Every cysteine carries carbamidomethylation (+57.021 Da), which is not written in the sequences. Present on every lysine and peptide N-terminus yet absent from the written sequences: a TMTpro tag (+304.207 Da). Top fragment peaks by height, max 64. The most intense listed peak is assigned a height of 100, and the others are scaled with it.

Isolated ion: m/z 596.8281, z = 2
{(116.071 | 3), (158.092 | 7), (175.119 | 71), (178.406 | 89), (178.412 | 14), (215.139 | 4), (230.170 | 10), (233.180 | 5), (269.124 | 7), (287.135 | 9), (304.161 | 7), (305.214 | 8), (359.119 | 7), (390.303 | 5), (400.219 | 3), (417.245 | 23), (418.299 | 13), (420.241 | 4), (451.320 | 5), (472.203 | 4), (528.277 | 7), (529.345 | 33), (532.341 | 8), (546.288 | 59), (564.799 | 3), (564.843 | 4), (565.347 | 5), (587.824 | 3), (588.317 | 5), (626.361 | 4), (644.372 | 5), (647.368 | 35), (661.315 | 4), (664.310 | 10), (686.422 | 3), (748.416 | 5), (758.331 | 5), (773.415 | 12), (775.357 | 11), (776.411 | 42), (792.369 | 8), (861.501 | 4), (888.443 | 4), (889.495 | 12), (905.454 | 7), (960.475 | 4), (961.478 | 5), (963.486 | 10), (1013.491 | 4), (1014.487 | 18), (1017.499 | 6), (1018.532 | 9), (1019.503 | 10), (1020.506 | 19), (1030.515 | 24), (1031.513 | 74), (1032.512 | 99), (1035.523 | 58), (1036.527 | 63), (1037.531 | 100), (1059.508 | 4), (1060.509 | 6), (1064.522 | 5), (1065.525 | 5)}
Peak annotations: y1 (175.119), y4 (546.288), b4 (776.411), b3 (647.368), y3 (417.245), b1 (418.299), b5 (889.495), y6 (775.357), y2-NH3 (287.135), b6 (1018.532), whole tag (305.214), b2 (532.341), NDE internal (359.119), y4-H2O (528.277), y2 (304.161), y1-NH3 (158.092), a1 (390.303), a4 (748.416), prec-NH3²⁺ (588.317), y6-NH3 (758.331), y5 (661.315), NDEI internal (472.203), a5 (861.501), y3-NH3 (400.219), prec-H2O²⁺ (587.824)
Candidate peptides:
#1 INDEIER	firm
Explained intensity: 33%
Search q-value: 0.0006
Taxon: Homo sapiens
Measured neutral mass: 1191.642 Da

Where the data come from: The sample was sourced from Homo sapiens. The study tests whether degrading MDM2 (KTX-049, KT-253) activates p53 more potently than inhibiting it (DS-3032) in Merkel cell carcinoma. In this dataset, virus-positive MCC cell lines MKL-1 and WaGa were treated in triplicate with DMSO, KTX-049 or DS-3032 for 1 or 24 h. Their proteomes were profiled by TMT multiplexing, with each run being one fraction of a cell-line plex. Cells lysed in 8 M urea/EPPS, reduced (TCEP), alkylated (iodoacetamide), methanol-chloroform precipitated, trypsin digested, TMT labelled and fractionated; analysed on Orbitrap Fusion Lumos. Digestion enzyme: trypsin. The measurements used Orbitrap Fusion Lumos as the mass spectrometer and HCD for fragmentation.